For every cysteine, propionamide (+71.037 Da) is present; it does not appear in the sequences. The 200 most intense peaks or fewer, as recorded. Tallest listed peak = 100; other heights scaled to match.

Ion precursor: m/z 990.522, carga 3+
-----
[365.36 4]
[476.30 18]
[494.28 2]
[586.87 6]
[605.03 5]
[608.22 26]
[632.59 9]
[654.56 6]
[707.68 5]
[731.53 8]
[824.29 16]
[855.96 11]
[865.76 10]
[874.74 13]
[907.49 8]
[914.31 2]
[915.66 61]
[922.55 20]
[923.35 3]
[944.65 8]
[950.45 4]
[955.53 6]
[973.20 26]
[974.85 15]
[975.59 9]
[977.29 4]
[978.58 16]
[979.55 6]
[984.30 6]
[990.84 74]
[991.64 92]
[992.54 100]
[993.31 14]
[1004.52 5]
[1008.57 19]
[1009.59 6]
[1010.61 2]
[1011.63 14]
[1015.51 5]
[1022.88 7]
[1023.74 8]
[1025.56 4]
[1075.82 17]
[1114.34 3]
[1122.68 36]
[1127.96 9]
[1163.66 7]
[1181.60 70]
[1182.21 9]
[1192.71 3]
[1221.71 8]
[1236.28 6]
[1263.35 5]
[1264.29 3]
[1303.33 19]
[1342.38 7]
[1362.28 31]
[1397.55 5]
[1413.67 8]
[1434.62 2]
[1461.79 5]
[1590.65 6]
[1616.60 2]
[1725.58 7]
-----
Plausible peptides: {"VPVPTGSLTQLVAVVEGTVTADQVNEAM[+15.9949]K": "90%"}
Modifications: oxidation on M28 | Share of listed intensity explained: 32% | Cleavages seen: 10 of 28 | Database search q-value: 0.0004 | Protein: Glyceraldehyde-3-phosphate dehydrogenase (gap, A0A4P9CD46) | Position in protein: 237-265 | Taxon: Eubacterium maltosivorans
Identified fragments:
y(5) 608.22
y(8) +DQV 950.45
y(10) +TA 1122.68
y(11) +V 1221.71
b(12) 1192.71
b(13)^2 +A 632.59
b(15) +VV 1461.79
b(15)^2 731.53
b(17)^2 +EG 824.29
b(20)^2 +TVT 974.85
b(24)^2 1181.60
b(26)^2 +NE 1303.33
y(9)-NH3 1004.52
b(19)-H2O^2 915.66
b(5)-H2O or y(4)-H2O 476.30

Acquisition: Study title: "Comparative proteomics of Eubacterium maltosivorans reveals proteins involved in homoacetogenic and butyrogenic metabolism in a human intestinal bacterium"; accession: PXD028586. The sample derives from Eubacterium maltosivorans. The enzyme used for digestion was trypsin. Acquisition: CID on LTQ Orbitrap. Fragment masses are of low resolution, good to about 0.5 m/z.